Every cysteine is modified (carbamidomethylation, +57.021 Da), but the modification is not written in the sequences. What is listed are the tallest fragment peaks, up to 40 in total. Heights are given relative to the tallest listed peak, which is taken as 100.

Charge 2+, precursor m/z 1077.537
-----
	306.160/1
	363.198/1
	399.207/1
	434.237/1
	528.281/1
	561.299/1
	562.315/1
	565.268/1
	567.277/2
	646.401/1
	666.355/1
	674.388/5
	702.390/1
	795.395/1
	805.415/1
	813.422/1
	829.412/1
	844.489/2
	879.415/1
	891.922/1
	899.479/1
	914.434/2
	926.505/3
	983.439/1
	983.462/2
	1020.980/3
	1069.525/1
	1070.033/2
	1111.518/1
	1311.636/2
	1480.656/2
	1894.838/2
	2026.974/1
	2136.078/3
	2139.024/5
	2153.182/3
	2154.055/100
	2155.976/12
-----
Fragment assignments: 2154.06 precursor | 674.39 b7 | 1020.98 y20 2+ | 1480.66 y14 | 844.49 b9 | 983.46 y19-H2O 2+ | 565.27 y5 | 879.42 y8 | 561.30 b6 | 306.16 y2
Peptide candidates: {"LGYGAVIGLMDGQTNVMAGMR": "90%"}
PTMs: none; Formula: C91H152N26O28S3; Monoisotopic mass: 2153.0432 Da; Matched intensity: 68%; Bonds covered: 7 of 20; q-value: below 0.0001; Source protein: ATP-dependent 6-phosphofructokinase (pfkA, A0A3M7L7P1); Protein positions: 276-296; Organism: Chryseobacterium nematophagum

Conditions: The sample is from Chryseobacterium nematophagum. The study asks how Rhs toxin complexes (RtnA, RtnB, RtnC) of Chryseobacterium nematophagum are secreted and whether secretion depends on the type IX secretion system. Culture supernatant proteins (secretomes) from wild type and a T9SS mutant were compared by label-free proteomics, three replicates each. Proteolysis was carried out with trypsin. The instrument in this experiment was timsTOF HT.